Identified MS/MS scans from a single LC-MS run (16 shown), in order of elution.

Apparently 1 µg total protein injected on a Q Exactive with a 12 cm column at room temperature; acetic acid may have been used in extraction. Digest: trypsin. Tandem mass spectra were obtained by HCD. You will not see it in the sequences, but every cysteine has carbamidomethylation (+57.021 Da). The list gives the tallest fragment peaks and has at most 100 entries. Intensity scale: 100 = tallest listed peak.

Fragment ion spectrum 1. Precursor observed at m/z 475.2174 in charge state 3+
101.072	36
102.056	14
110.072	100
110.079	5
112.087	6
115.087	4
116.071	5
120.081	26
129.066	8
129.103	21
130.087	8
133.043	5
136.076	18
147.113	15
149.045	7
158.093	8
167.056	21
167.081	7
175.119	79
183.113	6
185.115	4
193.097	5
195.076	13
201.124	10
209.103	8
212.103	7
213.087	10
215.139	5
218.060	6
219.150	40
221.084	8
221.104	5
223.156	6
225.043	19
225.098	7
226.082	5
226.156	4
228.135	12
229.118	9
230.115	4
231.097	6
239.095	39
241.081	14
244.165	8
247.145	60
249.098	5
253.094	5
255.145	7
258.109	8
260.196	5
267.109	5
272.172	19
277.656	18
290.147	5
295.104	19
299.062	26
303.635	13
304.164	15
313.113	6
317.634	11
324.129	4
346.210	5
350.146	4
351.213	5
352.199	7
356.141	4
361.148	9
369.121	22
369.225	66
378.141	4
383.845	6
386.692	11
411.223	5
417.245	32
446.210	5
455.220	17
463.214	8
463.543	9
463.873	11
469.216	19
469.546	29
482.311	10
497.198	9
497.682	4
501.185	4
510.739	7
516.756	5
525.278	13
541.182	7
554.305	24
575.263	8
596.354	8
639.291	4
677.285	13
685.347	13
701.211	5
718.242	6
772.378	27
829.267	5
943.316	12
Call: QEQEHSMHIER - 99%
Mass error: -0.4 ppm
Bond coverage: 8 of 10
Measured neutral mass: 1422.630 Da
Ion assignments:
101.07,a1
102.06,imm. E
110.07,imm. H
112.09,imm. R-NH3
158.09,y1-NH3
175.12,y1
230.12,a2
241.08,b2-NH3
258.11,b2
277.66,y4 2+
304.16,y2
317.63,b5-H2O 2+
356.14,int HSM
361.15,b6-H2O 2+
386.69,y6 2+
417.25,y3
455.22,y7 2+
469.22,parent-H2O 3+
469.55,parent-NH3 3+
497.20,b4-H2O
510.74,y8-H2O 2+
554.31,y4
575.26,y9-NH3 2+
639.29,y10-H2O 2+
685.35,y5
772.38,y6
Probable co-eluting peptide: GCAHDCQNLPPR [z=3] - b2 218.06, y2 272.17, y3 369.23, y4 482.31, b5 541.18, y5 596.35, b6 701.21, b7 829.27, b8 943.32

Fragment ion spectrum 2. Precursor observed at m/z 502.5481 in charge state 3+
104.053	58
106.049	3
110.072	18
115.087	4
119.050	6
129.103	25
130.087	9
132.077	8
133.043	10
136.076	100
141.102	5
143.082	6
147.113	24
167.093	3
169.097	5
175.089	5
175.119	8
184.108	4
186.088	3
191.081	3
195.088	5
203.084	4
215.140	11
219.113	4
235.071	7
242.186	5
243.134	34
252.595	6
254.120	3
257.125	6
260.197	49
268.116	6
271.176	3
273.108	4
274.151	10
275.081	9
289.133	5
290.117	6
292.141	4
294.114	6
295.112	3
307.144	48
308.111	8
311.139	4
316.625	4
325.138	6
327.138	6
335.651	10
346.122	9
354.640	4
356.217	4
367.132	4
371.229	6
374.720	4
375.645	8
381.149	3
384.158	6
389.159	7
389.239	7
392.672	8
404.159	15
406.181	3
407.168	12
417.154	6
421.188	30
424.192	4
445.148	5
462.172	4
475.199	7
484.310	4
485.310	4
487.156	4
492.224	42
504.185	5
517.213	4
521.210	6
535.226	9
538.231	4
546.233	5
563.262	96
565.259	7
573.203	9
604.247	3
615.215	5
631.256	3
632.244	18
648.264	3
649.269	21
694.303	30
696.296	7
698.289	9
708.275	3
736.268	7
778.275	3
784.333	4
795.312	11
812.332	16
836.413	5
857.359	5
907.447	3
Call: NPGHDQYMAANCK - 99%
Mass error: +2.5 ppm
Bond coverage: 10 of 12
Measured neutral mass: 1504.622 Da
Ion assignments:
104.05,imm. M
110.07,imm. H
115.09,int AA-CO
129.10,y1-H2O
130.09,y1-NH3
133.04,imm. C(cam)
136.08,imm. Y
143.08,int AA
147.11,y1
167.09,int GH-CO
175.09,int MA-CO
184.11,a2
186.09,int AN
195.09,int GH
203.08,int MA
252.60,b5-NH3 2+
257.13,int AAN
275.08,int NC
289.13,y2-H2O
290.12,y2-NH3
292.14,int PGH
295.11,int YM
307.14,y2
316.63,b6-NH3 2+
325.14,b6 2+
389.16,b4-NH3
404.16,y3-NH3
406.18,b4
407.17,int PGHD
417.15,int AANC
421.19,y3
475.20,y4-NH3
492.22,y4
504.19,b5-NH3
521.21,b5
535.23,int PGHDQ
546.23,y5-NH3
563.26,y5
631.26,b6-H2O
632.24,b6-NH3
649.27,b6
694.30,y6
696.30,y12 2+
698.29,int PGHDQY
784.33,a7
795.31,b7-NH3
812.33,b7
857.36,y7

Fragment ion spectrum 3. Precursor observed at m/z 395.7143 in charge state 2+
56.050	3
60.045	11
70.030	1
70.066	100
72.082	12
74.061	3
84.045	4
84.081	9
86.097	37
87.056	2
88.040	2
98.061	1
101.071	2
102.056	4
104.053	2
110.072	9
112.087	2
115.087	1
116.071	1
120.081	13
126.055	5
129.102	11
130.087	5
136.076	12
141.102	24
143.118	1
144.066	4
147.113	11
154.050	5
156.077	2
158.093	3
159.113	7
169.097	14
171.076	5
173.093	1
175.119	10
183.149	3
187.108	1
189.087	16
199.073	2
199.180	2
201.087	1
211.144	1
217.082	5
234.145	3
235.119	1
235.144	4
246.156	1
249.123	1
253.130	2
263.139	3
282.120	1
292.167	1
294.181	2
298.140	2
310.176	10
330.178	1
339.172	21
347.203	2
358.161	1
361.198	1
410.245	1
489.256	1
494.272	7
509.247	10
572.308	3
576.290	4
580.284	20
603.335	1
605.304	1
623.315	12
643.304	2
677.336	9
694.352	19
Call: LPAGNYR - 95%
Mass error: +0.9 ppm
Bond coverage: 4 of 6
Measured neutral mass: 789.414 Da
Ion assignments:
70.07,imm. P
86.10,imm. L/I
87.06,imm. N
112.09,imm. R-NH3
136.08,imm. Y
141.10,int PA-CO
158.09,y1-NH3
169.10,int PA
175.12,y1
183.15,a2
211.14,b2
339.17,y6 2+
509.25,y4
580.28,y5
677.34,y6

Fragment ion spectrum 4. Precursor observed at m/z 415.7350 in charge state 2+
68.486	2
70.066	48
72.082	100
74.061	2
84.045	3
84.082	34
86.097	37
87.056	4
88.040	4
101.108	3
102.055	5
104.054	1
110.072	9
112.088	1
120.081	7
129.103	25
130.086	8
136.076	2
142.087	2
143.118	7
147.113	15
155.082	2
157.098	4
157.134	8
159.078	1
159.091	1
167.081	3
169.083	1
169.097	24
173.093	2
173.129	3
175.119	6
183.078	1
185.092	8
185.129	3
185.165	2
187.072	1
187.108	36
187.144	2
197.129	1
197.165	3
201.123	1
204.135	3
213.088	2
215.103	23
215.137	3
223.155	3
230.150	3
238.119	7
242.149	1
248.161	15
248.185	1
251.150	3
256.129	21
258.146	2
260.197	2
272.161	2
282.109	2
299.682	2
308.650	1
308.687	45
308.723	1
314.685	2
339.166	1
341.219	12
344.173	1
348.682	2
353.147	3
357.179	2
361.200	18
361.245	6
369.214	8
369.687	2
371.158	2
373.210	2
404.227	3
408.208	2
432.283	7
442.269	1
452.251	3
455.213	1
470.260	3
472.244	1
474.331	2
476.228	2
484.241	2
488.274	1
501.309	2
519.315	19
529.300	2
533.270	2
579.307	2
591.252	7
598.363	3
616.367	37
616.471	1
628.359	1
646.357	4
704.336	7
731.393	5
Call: VDPSAITK - 99%
Mass error: +1.1 ppm
Bond coverage: 7 of 7
Measured neutral mass: 829.455 Da
Ion assignments:
70.07,imm. P
72.08,imm. V
74.06,imm. T
84.08,imm. K-NH3
86.10,imm. L/I
88.04,imm. D
101.11,imm. K
129.10,y1-H2O
130.09,y1-NH3
147.11,y1
157.10,int PS-CO
157.13,int AI-CO
159.08,int SA
167.08,int PS-H2O
185.09,int PS
185.13,int AI
187.11,a2
213.09,int DP
215.10,b2
230.15,y2-H2O
238.12,int PSA-H2O
248.16,y2
256.13,int PSA
272.16,int SAI
299.68,y6-H2O 2+
308.69,y6 2+
361.25,y3
369.21,int PSAI
371.16,int DPSA
373.21,int SAIT
432.28,y4
470.26,int PSAIT
501.31,y5-H2O
519.32,y5
616.37,y6
731.39,y7

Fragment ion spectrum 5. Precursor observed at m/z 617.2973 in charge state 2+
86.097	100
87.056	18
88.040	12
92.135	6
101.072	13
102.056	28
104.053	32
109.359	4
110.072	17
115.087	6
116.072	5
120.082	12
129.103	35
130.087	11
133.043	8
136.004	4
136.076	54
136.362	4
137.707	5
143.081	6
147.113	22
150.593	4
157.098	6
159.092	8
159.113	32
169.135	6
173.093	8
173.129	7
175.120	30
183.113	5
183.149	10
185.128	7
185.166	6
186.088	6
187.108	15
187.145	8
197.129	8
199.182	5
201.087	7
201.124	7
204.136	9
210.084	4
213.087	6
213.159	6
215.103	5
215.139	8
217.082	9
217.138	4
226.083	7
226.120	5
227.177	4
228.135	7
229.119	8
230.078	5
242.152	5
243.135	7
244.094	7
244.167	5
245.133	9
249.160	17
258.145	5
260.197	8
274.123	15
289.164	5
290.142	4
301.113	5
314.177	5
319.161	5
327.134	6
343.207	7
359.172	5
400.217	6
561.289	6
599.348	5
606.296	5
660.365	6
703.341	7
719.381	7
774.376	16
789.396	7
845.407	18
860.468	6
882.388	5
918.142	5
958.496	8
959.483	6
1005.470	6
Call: SVEEEVEIDGK - 99%
Mass error: +2.3 ppm
Bond coverage: 7 of 10
Measured neutral mass: 1232.580 Da
Ion assignments:
86.10,imm. L/I
88.04,imm. D
102.06,imm. E
129.10,y1-H2O
130.09,y1-NH3
147.11,y1
159.11,a2
187.11,b2
204.14,y2
319.16,y3
561.29,y5
660.37,y6
789.40,y7

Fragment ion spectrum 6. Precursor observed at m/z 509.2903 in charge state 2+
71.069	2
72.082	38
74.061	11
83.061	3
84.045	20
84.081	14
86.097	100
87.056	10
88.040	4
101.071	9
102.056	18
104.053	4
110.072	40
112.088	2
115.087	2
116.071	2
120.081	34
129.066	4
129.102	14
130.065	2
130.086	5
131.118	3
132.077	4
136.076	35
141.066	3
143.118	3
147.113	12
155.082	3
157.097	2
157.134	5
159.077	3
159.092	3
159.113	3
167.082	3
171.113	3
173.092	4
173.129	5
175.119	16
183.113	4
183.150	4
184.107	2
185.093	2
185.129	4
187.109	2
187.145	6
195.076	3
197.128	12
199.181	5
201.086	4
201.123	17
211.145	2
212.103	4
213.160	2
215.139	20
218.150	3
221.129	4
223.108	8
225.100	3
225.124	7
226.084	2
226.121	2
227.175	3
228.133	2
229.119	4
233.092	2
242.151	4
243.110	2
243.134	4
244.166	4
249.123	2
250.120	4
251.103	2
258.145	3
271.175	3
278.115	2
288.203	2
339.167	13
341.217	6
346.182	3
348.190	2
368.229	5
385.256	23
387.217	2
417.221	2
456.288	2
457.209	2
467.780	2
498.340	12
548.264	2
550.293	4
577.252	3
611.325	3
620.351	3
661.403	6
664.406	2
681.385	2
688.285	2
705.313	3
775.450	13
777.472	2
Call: ELNYLPLR - 99%
Mass error: +0.6 ppm
Bond coverage: 6 of 7
Measured neutral mass: 1016.566 Da
Ion assignments:
84.05,imm. E-H2O
86.10,imm. L/I
87.06,imm. N
102.06,a1
112.09,imm. R-NH3
136.08,imm. Y
175.12,y1
215.14,a2
225.12,b2-H2O
243.13,b2
271.18,y2-NH3
288.20,y2
339.17,b3-H2O
368.23,y3-NH3
385.26,y3
498.34,y4
661.40,y5
775.45,y6

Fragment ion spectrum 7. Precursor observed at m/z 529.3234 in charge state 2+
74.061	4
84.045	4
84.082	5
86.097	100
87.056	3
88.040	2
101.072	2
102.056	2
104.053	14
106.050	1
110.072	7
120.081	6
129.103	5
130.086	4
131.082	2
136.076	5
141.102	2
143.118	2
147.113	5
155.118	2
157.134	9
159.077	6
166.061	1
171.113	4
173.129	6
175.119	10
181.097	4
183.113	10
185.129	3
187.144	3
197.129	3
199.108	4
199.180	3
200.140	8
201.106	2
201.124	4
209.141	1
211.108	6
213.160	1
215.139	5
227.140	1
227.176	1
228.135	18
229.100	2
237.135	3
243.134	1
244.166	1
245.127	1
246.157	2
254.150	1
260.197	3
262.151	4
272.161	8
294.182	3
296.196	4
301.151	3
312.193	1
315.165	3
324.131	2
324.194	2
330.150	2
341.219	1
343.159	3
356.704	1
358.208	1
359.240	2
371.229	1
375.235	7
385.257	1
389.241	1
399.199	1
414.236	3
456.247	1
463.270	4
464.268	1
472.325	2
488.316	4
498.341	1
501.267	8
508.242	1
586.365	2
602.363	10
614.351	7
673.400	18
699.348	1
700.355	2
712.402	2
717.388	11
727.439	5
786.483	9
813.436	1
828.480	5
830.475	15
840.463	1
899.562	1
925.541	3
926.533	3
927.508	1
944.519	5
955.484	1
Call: TGLISNLIAR - 99%
Mass error: +2.9 ppm
Bond coverage: 8 of 9
Measured neutral mass: 1056.632 Da
Ion assignments:
74.06,a1
86.10,imm. L/I
87.06,imm. N
131.08,a2
159.08,b2
175.12,y1
244.17,a3
246.16,y2
254.15,b3-H2O
272.16,b3
315.17,int ISN
359.24,y3
371.23,int GLIS
472.33,y4
586.37,y5
673.40,y6
786.48,y7
899.56,y8
Probable co-eluting peptide: LNLDNIISR [z=2] - b2 228.14, y2 262.15, b3 341.22, y3 375.24, b4 456.25, y4 488.32, y5 602.36, y6 717.39, y7 830.48, y8 944.52

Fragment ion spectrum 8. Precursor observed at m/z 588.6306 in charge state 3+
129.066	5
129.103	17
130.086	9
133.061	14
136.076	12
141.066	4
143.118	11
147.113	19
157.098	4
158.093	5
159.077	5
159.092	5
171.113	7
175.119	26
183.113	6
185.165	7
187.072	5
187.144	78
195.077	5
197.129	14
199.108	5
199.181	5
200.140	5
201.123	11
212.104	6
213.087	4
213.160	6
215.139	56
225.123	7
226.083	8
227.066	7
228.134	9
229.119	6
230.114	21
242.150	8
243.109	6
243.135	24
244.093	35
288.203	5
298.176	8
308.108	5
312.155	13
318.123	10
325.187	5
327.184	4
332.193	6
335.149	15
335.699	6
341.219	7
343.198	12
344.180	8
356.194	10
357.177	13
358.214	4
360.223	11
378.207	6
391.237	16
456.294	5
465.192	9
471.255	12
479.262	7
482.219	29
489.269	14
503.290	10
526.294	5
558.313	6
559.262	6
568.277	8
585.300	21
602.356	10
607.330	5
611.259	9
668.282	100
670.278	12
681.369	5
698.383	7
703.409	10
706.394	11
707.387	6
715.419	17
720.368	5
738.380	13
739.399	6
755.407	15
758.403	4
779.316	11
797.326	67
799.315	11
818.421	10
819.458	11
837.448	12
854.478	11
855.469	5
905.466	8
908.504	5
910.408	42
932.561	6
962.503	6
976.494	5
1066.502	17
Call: TQLQNIGVLEGEFCR - 99%
Mass error: +1.6 ppm
Bond coverage: 13 of 14
Measured neutral mass: 1762.870 Da
Ion assignments:
158.09,y1-NH3
175.12,y1
212.10,b2-H2O
213.09,b2-NH3
230.11,b2
318.12,y2-NH3
325.19,b3-H2O
335.15,y2
343.20,b3
356.19,int LQN
465.19,y3-NH3
471.26,b4
482.22,y3
568.28,b5-NH3
585.30,b5
611.26,y4
668.28,y5
698.38,b6
738.38,b7-NH3
755.41,b7
779.32,y6-H2O
797.33,y6
837.45,b8-NH3
854.48,b8
910.41,y7
1066.50,y9
Probable co-eluting peptide: TITLEVEASDTIENVK [z=3] - y1 147.11, b2 215.14, y3 360.22, y4 489.27, b5 558.31, y5 602.36, y7 818.42, y9 976.49

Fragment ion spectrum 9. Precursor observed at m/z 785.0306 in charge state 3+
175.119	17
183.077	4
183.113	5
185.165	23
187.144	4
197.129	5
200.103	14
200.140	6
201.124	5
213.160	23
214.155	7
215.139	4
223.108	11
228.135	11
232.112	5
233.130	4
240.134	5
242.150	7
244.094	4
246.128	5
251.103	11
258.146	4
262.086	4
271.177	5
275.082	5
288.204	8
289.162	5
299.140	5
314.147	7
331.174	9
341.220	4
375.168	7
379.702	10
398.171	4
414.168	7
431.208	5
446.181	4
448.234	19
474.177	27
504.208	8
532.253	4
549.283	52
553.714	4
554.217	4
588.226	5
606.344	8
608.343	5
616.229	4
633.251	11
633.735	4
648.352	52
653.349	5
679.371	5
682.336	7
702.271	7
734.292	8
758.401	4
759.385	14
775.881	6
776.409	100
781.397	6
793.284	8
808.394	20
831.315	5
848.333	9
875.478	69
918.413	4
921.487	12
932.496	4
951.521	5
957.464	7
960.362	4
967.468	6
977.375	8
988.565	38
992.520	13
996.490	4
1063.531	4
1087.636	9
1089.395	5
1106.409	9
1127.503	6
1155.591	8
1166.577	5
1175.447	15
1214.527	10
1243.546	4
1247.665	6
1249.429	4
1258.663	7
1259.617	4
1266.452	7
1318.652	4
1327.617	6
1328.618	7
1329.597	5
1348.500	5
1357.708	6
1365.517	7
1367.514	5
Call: AQNCPYNEECVLVQVTCIR - 99%
Mass error: +1.7 ppm
Bond coverage: 16 of 18
Measured neutral mass: 2352.070 Da
Ion assignments:
175.12,y1
183.08,b2-NH3
183.11,int VT-H2O
185.17,int VL-CO
200.10,b2
200.14,int VQ-CO
201.12,int VT
213.16,int VL
228.14,int VQ
244.09,int NE
262.09,int TC
271.18,y2-NH3
275.08,int NC
288.20,y2
314.15,b3
341.22,int LVQ
375.17,int PYN
379.70,y6-H2O 2+
431.21,y3-NH3
446.18,a4
448.23,y3
474.18,b4
504.21,int PYNE
532.25,y4-NH3
549.28,y4
633.25,int PYNEE
648.35,y5
734.29,b6
758.40,y6-H2O
759.39,y6-NH3
776.41,y6
793.28,int PYNEEC
831.32,b7-NH3
848.33,b7
875.48,y7
960.36,b8-NH3
977.38,b8
988.57,y8
1087.64,y9
1089.40,b9-NH3
1247.67,y10
1249.43,b10-NH3
1266.45,b10
1348.50,b11-NH3
1365.52,b11

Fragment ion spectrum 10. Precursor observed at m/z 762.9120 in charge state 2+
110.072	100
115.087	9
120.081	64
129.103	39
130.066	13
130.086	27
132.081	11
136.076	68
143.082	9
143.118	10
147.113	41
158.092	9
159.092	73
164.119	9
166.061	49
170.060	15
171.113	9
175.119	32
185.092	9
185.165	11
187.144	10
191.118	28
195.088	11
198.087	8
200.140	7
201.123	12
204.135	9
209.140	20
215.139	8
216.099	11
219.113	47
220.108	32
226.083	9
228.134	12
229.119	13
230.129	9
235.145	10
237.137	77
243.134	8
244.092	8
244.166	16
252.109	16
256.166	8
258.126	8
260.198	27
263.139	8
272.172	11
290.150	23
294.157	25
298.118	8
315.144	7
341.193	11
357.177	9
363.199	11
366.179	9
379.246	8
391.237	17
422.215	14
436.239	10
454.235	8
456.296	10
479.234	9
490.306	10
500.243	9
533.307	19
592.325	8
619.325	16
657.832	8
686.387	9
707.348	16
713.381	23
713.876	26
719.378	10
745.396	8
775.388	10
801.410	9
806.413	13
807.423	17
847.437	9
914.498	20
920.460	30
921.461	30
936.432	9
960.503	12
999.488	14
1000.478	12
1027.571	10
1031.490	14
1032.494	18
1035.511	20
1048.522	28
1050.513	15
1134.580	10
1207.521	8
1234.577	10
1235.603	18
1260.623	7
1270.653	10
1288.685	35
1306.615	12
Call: VHGLEQEIEVMLK - 99%
Mass error: +5.0 ppm
Bond coverage: 7 of 12
Measured neutral mass: 1523.809 Da
Ion assignments:
110.07,imm. H
129.10,y1-H2O
130.09,y1-NH3
147.11,y1
209.14,a2
237.14,b2
260.20,y2
294.16,b3
391.24,y3
490.31,y4
713.38,y12 2+
713.88,y12 2+ isotope
1035.51,b9
1134.58,b10
1288.69,y11
Probable co-eluting peptide: AFAWQNSWGLSTR [z=2] - y1 175.12, b2 219.11, b3 290.15, y3 363.20, y5 533.31, y7 806.41, y8 920.46, y9 1048.52

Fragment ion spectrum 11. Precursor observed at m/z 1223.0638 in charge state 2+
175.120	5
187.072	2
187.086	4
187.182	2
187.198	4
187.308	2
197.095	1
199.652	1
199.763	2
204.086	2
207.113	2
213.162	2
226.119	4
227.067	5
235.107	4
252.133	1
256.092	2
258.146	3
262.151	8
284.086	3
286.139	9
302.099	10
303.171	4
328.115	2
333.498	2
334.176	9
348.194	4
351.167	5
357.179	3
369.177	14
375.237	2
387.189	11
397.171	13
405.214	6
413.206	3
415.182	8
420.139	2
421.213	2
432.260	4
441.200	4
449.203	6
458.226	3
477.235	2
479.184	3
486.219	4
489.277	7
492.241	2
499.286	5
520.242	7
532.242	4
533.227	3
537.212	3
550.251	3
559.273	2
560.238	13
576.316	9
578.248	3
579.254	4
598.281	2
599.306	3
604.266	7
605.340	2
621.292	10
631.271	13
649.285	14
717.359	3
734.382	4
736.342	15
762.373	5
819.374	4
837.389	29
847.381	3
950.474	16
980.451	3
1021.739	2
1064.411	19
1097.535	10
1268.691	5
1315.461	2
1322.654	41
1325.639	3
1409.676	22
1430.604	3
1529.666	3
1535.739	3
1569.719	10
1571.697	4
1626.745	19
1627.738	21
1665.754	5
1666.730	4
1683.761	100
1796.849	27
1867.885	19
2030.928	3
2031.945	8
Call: EDGLYAIGGCSPQFLTCSGGISR - 99%
Mass error: +1.2 ppm
Bond coverage: 19 of 22
Measured neutral mass: 2444.113 Da
Ion assignments:
175.12,y1
207.11,int YA-CO
226.12,int PQ
227.07,b2-H2O
235.11,int YA
258.15,int GIS
262.15,y2
284.09,b3-H2O
286.14,int DGL
302.10,b3
334.18,int GLY
348.19,int LYA
375.24,y3
387.19,a4
397.17,b4-H2O
405.21,int GLYA
415.18,b4
432.26,y4
449.20,int DGLY
489.28,y5
550.25,a5
560.24,b5-H2O
576.32,y6
578.25,b5
621.29,a6
631.27,b6-H2O
649.29,b6
736.34,y7
762.37,b7
837.39,y8
950.47,y9
1097.54,y10
1322.65,y12
1409.68,y13
1569.72,y14
1626.75,y15
1627.74,y15 isotope
1665.75,y16-H2O
1666.73,y16-NH3
1683.76,y16
1796.85,y17
1867.89,y18
2030.93,y19

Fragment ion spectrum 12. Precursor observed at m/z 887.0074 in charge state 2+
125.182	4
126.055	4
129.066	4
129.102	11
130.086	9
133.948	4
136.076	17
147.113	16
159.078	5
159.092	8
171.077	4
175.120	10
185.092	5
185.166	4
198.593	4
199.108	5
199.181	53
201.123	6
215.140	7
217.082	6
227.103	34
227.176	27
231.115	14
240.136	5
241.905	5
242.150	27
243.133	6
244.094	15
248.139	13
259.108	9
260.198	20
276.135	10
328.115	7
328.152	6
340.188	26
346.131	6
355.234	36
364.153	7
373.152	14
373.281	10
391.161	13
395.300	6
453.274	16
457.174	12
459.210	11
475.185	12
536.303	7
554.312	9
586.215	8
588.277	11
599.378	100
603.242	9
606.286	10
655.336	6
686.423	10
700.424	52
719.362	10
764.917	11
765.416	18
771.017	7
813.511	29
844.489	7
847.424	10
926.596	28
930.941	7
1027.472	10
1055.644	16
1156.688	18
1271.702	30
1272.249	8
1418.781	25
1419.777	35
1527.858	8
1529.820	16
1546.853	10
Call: ILQFDTELLTPEILK - 99%
Mass error: +1.7 ppm
Bond coverage: 12 of 14
Measured neutral mass: 1772.000 Da
Ion assignments:
129.10,y1-H2O
130.09,y1-NH3
147.11,y1
199.11,int TP
199.18,a2
215.14,int LT
217.08,int DT
227.10,int PE
227.18,b2
242.15,int LQ
243.13,int EL
248.14,int QF-CO
260.20,y2
276.14,int QF
328.15,int TPE
340.19,int PEI
355.23,b3
364.15,int FDT
373.28,y3
391.16,int QFD
453.27,int PEIL
459.21,int DTEL
599.38,y5
700.42,y6
764.92,y13-H2O 2+
765.42,y13-NH3 2+
813.51,y7
847.42,b7
926.60,y8
1055.64,y9
1156.69,y10
1271.70,b11
1418.78,y12
1419.78,y12 isotope
1529.82,y13-NH3
1546.85,y13

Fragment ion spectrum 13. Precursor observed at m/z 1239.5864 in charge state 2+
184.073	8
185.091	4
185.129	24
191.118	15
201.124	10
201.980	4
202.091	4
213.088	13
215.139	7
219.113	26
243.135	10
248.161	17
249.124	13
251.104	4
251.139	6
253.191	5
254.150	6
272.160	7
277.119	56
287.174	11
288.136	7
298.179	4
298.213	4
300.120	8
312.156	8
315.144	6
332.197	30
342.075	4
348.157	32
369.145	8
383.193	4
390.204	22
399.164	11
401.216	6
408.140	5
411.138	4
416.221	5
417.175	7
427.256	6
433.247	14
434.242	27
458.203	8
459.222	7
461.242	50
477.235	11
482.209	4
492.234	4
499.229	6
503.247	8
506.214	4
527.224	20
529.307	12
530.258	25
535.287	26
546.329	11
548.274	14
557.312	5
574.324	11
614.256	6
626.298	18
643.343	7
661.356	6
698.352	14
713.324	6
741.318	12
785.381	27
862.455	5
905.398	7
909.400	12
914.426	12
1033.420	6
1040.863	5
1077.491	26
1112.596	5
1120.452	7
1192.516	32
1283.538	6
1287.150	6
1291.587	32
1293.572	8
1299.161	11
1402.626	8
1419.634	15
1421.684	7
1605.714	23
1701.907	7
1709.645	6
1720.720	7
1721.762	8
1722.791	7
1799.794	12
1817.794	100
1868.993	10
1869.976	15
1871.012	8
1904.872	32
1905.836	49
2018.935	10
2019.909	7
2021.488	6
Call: LAFELSPDWQVDYESYTWTK - 99%
Mass error: +6.3 ppm
Bond coverage: 16 of 19
Measured neutral mass: 2477.158 Da
Ion assignments:
185.09,int SP
185.13,b2
191.12,int AF-CO
201.12,int LS
213.09,int PD
215.14,int EL-CO
219.11,int AF
243.14,int EL
248.16,y2
249.12,int FE-CO
251.10,int SY
277.12,int FE
288.14,int TW
300.12,int SPD
315.14,int WQ
332.20,b3
348.16,int AFE
390.20,int FEL
399.16,int PDW
408.14,int DYE
433.25,a4
434.24,y3
461.24,b4
477.24,int FELS
527.22,int PDWQ
535.29,y4
546.33,a5
574.32,b5
626.30,int PDWQV
643.34,b6-H2O
661.36,b6
698.35,y5
741.32,int PDWQVD
785.38,y6
909.40,y14 2+
914.43,y7
1077.49,y8
1192.52,y9
1291.59,y10
1402.63,y11-NH3
1419.63,y11
1605.71,y12
1799.79,y14-H2O
1817.79,y14

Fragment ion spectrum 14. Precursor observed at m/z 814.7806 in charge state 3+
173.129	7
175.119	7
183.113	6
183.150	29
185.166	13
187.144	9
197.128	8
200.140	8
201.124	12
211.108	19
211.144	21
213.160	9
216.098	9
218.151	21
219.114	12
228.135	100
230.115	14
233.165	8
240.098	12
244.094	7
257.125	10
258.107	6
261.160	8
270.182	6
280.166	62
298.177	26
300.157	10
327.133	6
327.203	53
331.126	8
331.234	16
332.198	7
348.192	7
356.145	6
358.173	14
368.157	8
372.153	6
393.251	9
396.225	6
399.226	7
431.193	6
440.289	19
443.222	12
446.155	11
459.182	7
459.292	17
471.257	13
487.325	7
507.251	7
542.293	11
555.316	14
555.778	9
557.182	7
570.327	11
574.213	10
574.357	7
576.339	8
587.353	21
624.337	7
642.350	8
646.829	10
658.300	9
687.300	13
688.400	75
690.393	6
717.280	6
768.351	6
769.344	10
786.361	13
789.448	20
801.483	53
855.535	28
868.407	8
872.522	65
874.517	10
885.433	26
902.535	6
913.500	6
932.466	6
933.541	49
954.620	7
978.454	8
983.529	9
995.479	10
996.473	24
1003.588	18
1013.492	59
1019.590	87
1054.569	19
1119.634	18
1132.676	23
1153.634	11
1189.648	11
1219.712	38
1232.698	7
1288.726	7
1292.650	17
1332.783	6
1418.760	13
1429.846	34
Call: VQVLDSNEQPLSIFAITQQLAK - 99%
Mass error: +1.4 ppm
Bond coverage: 18 of 21
Measured neutral mass: 2441.320 Da
Ion assignments:
183.15,int PL-CO
185.17,int VL-CO
200.14,a2
201.12,y2-NH3
211.11,b2-NH3
211.14,int PL
213.16,int VL
216.10,int NE-CO
218.15,y2
219.11,int FA
228.14,b2
230.12,int TQ
233.17,int IF-CO
240.10,int EQ-H2O
244.09,int NE
257.13,int QQ
258.11,int EQ
261.16,int IF
280.17,int PLS-H2O
298.18,int PLS
327.20,b3
331.13,int SNE
331.23,y3
332.20,int IFA
348.19,int SIF
358.17,int TQQ
372.15,int NEQ
440.29,b4
446.16,int DSNE
459.18,int SNEQ
459.29,y4
471.26,int ITQQ
555.32,b5
570.33,y5-NH3
587.35,y5
624.34,b6-H2O
642.35,b6
688.40,y6
801.48,y7
868.41,b8-NH3
872.52,y8
885.43,b8
995.48,b9-H2O
996.47,b9-NH3
1013.49,b9
1019.59,y9
1132.68,y10
1219.71,y11
1292.65,b12-H2O
1332.78,y12
1429.85,y13

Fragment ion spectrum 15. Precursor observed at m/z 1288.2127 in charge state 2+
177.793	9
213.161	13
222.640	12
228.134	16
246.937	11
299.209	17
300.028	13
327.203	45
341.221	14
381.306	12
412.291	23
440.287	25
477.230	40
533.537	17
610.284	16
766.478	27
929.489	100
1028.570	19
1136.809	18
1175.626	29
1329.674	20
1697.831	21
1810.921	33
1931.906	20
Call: IVGGIVQVITYQEFVPELIGDASK - 90%
Mass error: +6.3 ppm
Bond coverage: 8 of 23
Measured neutral mass: 2574.411 Da
Ion assignments:
213.16,b2
228.13,int VQ
299.21,a4
327.20,b4
341.22,int IVQ
412.29,a5
440.29,b5
477.23,y5
766.48,b8
929.49,y9
1028.57,y10
1175.63,y11

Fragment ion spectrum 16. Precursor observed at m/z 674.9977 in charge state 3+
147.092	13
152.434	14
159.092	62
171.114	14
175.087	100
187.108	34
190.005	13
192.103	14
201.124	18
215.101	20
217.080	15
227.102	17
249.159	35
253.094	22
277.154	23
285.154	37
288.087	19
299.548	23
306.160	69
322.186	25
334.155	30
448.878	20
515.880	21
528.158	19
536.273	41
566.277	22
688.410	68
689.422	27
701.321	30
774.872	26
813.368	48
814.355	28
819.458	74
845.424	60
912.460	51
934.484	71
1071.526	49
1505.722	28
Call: FWWDFGLHDMPLGVFR - 90%
Mass error: +5.0 ppm
Bond coverage: 6 of 15
Measured neutral mass: 2021.971 Da
Ion assignments:
159.09,imm. W
171.11,int GL
253.09,int HD
306.16,a2
322.19,y2
334.16,b2
536.27,y9 2+
688.41,y6
819.46,y7
845.42,y14 2+
934.48,y8
1071.53,y9